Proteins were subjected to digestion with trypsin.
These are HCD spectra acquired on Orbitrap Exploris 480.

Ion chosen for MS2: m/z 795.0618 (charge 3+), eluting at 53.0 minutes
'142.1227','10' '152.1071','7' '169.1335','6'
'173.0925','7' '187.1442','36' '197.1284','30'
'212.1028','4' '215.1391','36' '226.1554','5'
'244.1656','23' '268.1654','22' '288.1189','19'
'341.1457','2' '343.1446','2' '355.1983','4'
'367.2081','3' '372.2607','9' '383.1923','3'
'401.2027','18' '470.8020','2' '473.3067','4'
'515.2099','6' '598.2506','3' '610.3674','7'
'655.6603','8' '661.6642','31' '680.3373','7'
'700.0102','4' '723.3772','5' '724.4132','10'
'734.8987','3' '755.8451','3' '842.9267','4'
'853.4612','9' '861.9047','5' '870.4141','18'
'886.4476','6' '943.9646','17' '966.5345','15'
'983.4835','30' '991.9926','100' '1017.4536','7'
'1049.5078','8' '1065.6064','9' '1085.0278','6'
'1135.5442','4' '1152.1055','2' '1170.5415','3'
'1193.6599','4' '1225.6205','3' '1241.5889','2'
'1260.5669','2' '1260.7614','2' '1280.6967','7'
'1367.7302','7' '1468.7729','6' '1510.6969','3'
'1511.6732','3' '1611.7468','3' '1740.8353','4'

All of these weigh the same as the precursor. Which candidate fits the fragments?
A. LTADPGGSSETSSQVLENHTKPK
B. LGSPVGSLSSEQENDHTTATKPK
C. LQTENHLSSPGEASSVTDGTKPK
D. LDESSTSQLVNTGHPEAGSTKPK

Selected: A, LTADPGGSSETSSQVLENHTKPK.

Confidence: near certain
Peak annotations: 244.1656 (y2), 372.2607 (y3), 473.3067 (y4), 610.3674 (y5), 724.4132 (y6), 853.4612 (y7), 966.5345 (y8), 1065.6064 (y9), 1193.6599 (y10), 1280.6967 (y11), 1367.7302 (y12), 1468.7729 (y13), 734.8987 (y13^2+), 842.9267 (y15^2+), 886.4476 (y16^2+), 991.9926 (y19^2+), 1049.5078 (y20^2+), 700.0102 (y20^3+), 1085.0278 (y21^2+), 1135.5442 (y22^2+), 215.1391 (b2), 401.2027 (b4), 226.1554 (y2-H2O), 983.4835 (y19-NH3^2+), 197.1284 (b2-H2O), 268.1654 (b3-H2O), 383.1923 (b4-H2O), 187.1442 (a2), 173.0925 (TA internal), 212.1028 (PGG internal), 288.1189 (TAD internal), 341.1457 (ADPG internal), 367.2081 (HTK internal), 515.2099 (PGGSSE internal)